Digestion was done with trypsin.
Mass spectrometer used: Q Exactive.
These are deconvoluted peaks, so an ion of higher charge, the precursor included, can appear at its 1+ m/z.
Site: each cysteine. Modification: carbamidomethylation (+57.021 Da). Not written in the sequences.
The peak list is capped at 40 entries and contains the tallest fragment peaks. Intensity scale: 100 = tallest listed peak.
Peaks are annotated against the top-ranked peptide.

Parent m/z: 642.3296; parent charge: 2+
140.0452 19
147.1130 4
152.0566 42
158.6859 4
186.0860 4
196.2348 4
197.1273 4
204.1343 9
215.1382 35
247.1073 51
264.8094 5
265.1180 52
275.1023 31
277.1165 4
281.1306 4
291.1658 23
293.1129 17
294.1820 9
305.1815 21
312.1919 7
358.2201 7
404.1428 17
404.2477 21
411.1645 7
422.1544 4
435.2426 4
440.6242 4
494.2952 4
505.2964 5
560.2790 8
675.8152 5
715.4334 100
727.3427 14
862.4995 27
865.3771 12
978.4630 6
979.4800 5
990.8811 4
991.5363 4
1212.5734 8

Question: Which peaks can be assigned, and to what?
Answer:
  147.1130 y1 +K
  204.1343 y2 +G
  305.1815 y3 +T
  404.2477 y4 +V
  505.2964 y5 +T
  715.4334 y7 +PL
  358.2201 y7(2+)
  862.4995 y8 +F
  991.5363 y9 +E
  293.1129 b2 +EY
  422.1544 b3 +E
  979.4800 b8
  275.1023 b2-18
  404.1428 b3-18
  265.1180 a2
  197.1273 internal LT-18
  215.1382 internal LT
  277.1165 internal EF
  294.1820 internal PLT-18
  312.1919 internal PLT

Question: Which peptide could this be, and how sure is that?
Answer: EYEFPLTVTGK (high, 99%)

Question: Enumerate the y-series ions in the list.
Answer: y1, y2, y3, y4, y5, y7, y8 and y9.

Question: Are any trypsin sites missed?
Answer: None present.

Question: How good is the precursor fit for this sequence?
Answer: Compared with the calculated m/z (642.3295), the error amounts to +0.1 ppm.